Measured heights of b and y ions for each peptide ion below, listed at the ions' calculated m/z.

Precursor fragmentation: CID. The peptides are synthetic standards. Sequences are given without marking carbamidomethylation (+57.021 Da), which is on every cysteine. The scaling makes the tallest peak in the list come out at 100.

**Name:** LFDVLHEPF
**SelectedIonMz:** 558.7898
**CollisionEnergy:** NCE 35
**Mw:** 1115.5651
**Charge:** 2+
(166.086 m/z, 1) <y1>
(261.160 m/z, 23) <b2>
(263.139 m/z, 13) <y2>
(376.187 m/z, 21) <b3>
(392.182 m/z, 4) <y3>
(427.724 m/z, 2) <b7(2+)>
(428.714 m/z, 2) <y7(2+)>
(475.255 m/z, 11) <b4>
(476.250 m/z, 12) <b8(2+)>
(502.248 m/z, 6) <y8(2+)>
(529.241 m/z, 16) <y4>
(588.339 m/z, 7) <b5>
(642.325 m/z, 27) <y5>
(725.398 m/z, 13) <b6>
(741.393 m/z, 20) <y6>
(854.441 m/z, 22) <b7>
(856.420 m/z, 100) <y7>
(951.493 m/z, 2) <b8>
(1003.488 m/z, 7) <y8>

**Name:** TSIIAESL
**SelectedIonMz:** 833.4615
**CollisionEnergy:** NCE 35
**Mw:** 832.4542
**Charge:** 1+
(302.171 m/z, 13) <b3>
(348.177 m/z, 3) <y3>
(415.255 m/z, 28) <b4>
(419.214 m/z, 11) <y4>
(486.292 m/z, 31) <b5>
(532.298 m/z, 32) <y5>
(615.335 m/z, 100) <b6>
(645.382 m/z, 11) <y6>
(702.367 m/z, 96) <b7>
(732.414 m/z, 1) <y7>

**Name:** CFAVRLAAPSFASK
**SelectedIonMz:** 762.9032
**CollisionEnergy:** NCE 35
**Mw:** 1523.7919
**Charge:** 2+
(234.145 m/z, 6) <y2>
(305.182 m/z, 8) <y3>
(308.106 m/z, 3) <b2>
(379.143 m/z, 11) <b3>
(409.721 m/z, 1) <b7(2+)>
(445.239 m/z, 2) <b8(2+)>
(446.250 m/z, 2) <y9(2+)>
(452.250 m/z, 7) <y4>
(478.212 m/z, 2) <b4>
(493.766 m/z, 2) <b9(2+)>
(537.282 m/z, 3) <b10(2+)>
(539.282 m/z, 4) <y5>
(573.835 m/z, 2) <y11(2+)>
(609.354 m/z, 5) <y12(2+)>
(610.816 m/z, 4) <b11(2+)>
(634.313 m/z, 11) <b5>
(636.335 m/z, 60) <y6>
(646.334 m/z, 7) <b12(2+)>
(682.888 m/z, 3) <y13(2+)>
(689.850 m/z, 6) <b13(2+)>
(707.372 m/z, 24) <y7>
(747.397 m/z, 25) <b6>
(778.409 m/z, 7) <y8>
(818.434 m/z, 34) <b7>
(889.471 m/z, 100) <b8>
(891.493 m/z, 11) <y9>
(986.524 m/z, 4) <b9>
(1047.595 m/z, 7) <y10>
(1073.556 m/z, 12) <b10>
(1146.663 m/z, 2) <y11>
(1217.700 m/z, 4) <y12>
(1220.625 m/z, 17) <b11>
(1291.662 m/z, 32) <b12>
(1378.694 m/z, 16) <b13>

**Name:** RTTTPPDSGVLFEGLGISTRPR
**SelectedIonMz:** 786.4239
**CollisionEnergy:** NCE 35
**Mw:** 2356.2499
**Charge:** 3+
(258.156 m/z, 2) <b2>
(272.172 m/z, 6) <y2>
(308.680 m/z, 2) <y5(2+)>
(359.204 m/z, 2) <b3>
(365.222 m/z, 1) <y6(2+)>
(385.196 m/z, 2) <b7(2+)>
(393.733 m/z, 3) <y7(2+)>
(428.273 m/z, 3) <y3>
(428.712 m/z, 3) <b8(2+)>
(450.275 m/z, 5) <y8(2+)>
(457.222 m/z, 3) <b9(2+)>
(460.251 m/z, 7) <b4>
(478.785 m/z, 38) <y9(2+)>
(506.757 m/z, 3) <b10(2+)>
(529.320 m/z, 4) <y4>
(543.307 m/z, 5) <y10(2+)>
(557.304 m/z, 6) <b5>
(563.299 m/z, 5) <b11(2+)>
(616.353 m/z, 11) <y5>
(616.841 m/z, 11) <y11(2+)>
(636.833 m/z, 7) <b12(2+)>
(654.357 m/z, 7) <b6>
(673.383 m/z, 10) <y12(2+)>
(701.354 m/z, 5) <b13(2+)>
(729.437 m/z, 12) <y6>
(751.428 m/z, 18) <y14(2+)>
(769.384 m/z, 100) <b7>
(794.944 m/z, 25) <y15(2+)>
(814.918 m/z, 14) <b16(2+)>
(852.457 m/z, 5) <y16(2+)>
(856.416 m/z, 4) <b8>
(871.460 m/z, 6) <b17(2+)>
(899.542 m/z, 5) <y8>
(900.984 m/z, 7) <y17(2+)>
(913.437 m/z, 11) <b9>
(949.510 m/z, 23) <y18(2+)>
(956.564 m/z, 11) <y9>
(965.499 m/z, 3) <b19(2+)>
(1000.034 m/z, 6) <y19(2+)>
(1012.506 m/z, 17) <b10>
(1043.550 m/z, 23) <b20(2+)>
(1050.558 m/z, 12) <y20(2+)>
(1085.606 m/z, 5) <y10>
(1092.076 m/z, 9) <b21(2+)>
(1101.082 m/z, 38) <y21(2+)>
(1125.590 m/z, 12) <b11>
(1232.675 m/z, 4) <y11>
(1272.658 m/z, 3) <b12>
(1345.759 m/z, 2) <y12>
(1401.701 m/z, 9) <b13>
(1458.722 m/z, 3) <b14>

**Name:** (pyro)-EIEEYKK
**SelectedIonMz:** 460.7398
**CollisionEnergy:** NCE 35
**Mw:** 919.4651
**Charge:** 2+
(147.113 m/z, 21) <y1>
(225.123 m/z, 30) <b2>
(275.208 m/z, 27) <y2>
(284.160 m/z, 3) <y4(2+)>
(348.682 m/z, 16) <y5(2+)>
(354.166 m/z, 30) <b3>
(387.687 m/z, 4) <b6(2+)>
(405.224 m/z, 8) <y6(2+)>
(438.271 m/z, 100) <y3>
(483.209 m/z, 35) <b4>
(567.314 m/z, 66) <y4>
(646.272 m/z, 7) <b5>
(696.356 m/z, 24) <y5>
(774.367 m/z, 7) <b6>